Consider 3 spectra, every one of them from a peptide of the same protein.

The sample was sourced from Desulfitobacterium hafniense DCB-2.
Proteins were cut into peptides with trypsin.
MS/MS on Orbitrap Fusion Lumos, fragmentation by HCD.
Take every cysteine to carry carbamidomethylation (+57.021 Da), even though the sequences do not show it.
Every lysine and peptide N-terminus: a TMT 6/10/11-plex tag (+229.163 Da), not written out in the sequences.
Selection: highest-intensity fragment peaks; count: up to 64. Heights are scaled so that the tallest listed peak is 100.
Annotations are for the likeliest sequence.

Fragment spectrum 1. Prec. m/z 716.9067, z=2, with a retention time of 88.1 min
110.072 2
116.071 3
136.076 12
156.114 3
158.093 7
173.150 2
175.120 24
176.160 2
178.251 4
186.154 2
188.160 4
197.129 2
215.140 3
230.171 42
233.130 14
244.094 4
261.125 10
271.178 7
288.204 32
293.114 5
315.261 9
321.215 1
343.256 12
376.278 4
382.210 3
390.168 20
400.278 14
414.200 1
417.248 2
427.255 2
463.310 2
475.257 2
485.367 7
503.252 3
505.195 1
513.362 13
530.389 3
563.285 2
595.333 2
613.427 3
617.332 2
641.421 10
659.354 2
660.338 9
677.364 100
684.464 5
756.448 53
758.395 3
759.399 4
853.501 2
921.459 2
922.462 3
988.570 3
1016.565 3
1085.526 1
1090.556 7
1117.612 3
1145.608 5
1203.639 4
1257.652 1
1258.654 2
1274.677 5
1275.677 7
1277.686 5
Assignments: 175.120 (y1 +R); 288.204 (y2 +I); 417.248 (y3 +E); 677.364 (y5 +PY); 1090.556 (y9); 343.256 (b1 +L); 400.278 (b2 +G); 513.362 (b3 +L); 641.421 (b4 +Q); 756.448 (b5 +D); 853.501 (b6 +P); 1016.565 (b7 +Y); 1145.608 (b8 +E); 158.093 (y1-NH3); 271.178 (y2-NH3); 563.285 (y4-NH3); 659.354 (y5-H2O); 660.338 (y5-NH3); 315.261 (a1); 485.367 (a3); 613.427 (a4); 988.570 (a7); 1117.612 (a8); 233.130 (internal-PY-CO); 244.094 (internal-QD); 261.125 (internal-PY); 293.114 (internal-YE); 390.168 (internal-PYE); 414.200 (internal-GLQD); 503.252 (internal-PYEI); 505.195 (internal-DPYE); 136.076 (Imm-Y); 230.171 (tag ion)
Sequences that fit:
  LGLQDPYEIR 0.99

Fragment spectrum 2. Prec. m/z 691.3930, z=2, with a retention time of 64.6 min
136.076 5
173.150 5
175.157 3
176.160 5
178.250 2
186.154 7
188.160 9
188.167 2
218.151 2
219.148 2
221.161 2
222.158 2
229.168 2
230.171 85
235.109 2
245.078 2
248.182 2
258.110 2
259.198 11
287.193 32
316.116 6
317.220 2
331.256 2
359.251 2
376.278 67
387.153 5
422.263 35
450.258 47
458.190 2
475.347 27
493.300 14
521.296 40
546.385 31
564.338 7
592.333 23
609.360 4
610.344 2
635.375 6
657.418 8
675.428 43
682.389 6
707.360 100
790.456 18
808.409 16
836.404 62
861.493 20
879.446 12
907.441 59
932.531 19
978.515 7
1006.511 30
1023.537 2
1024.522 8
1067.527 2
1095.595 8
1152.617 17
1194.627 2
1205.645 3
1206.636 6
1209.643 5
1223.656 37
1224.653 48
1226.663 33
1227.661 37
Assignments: 376.278 (y1 +K); 475.347 (y2 +V); 546.385 (y3 +A); 675.428 (y4 +E); 790.456 (y5 +D); 861.493 (y6 +A); 932.531 (y7 +A); 1095.595 (y8 +Y); 287.193 (b1 +G); 450.258 (b2 +Y); 521.296 (b3 +A); 592.333 (b4 +A); 707.360 (b5 +D); 836.404 (b6 +E); 907.441 (b7 +A); 1006.511 (b8 +V); 359.251 (y1-NH3); 657.418 (y4-H2O); 259.198 (a1); 422.263 (a2); 493.300 (a3); 564.338 (a4); 808.409 (a6); 879.446 (a7); 978.515 (a8); 682.389 (p-H2O++); 235.109 (internal-YA); 245.078 (internal-DE); 258.110 (internal-AAD); 316.116 (internal-ADE); 387.153 (internal-AADE); 136.076 (Imm-Y); 230.171 (tag ion)
Sequences that fit:
  GYAADEAVK 0.99

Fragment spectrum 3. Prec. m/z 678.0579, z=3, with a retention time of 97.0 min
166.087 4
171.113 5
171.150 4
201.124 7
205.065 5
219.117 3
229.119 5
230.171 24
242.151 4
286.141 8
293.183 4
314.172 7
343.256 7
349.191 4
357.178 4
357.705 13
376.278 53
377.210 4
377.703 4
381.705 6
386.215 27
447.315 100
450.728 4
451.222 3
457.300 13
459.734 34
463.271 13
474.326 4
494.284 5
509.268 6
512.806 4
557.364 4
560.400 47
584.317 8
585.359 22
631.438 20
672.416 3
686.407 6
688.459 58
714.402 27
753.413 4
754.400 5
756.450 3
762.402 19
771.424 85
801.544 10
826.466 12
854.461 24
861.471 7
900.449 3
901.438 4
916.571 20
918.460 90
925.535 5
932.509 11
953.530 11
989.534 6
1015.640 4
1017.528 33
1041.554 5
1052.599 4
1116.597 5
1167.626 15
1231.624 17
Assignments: 376.278 (y1 +K); 447.315 (y2 +A); 560.400 (y3 +I); 631.438 (y4 +A); 688.459 (y5 +G); 801.544 (y6 +L); 916.571 (y7 +D); 1015.640 (y8 +V); 343.256 (b1 +L); 457.300 (b2 +N); 585.359 (b3 +Q); 714.402 (b4 +E); 771.424 (b5 +G); 918.460 (b6 +M(+15.99)); 1017.528 (b7 +V); 1116.597 (b8 +V); 1231.624 (b9 +D); 753.413 (b5-H2O); 754.400 (b5-NH3); 854.461 (b6-CH4SO); 900.449 (b6-H2O); 901.438 (b6-NH3); 953.530 (b7-CH4SO); 1052.599 (b8-CH4SO); 1167.626 (b9-CH4SO); 557.364 (a3); 686.407 (a4); 989.534 (a7); 171.113 (internal-LG); 201.124 (internal-DL-CO); 205.065 (internal-GM(+15.99)); 229.119 (internal-DL); 242.151 (internal-LGA); 286.141 (internal-DLG); 314.172 (internal-VVD); 357.178 (internal-DLGA); 230.171 (tag ion)
Sequences that fit:
  LNQEGM(+15.99)VVDLGAIAK 0.99

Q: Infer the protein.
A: FAD:protein FMN transferase (Dhaf_1504, B8FP31).

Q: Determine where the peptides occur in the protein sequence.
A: LNQEGMVVDLGAIAK (177-191), GYAADEAVK (192-200), LGLQDPYEIR (232-241).

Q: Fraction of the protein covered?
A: They account for 34 of the protein's 366 residues (9%).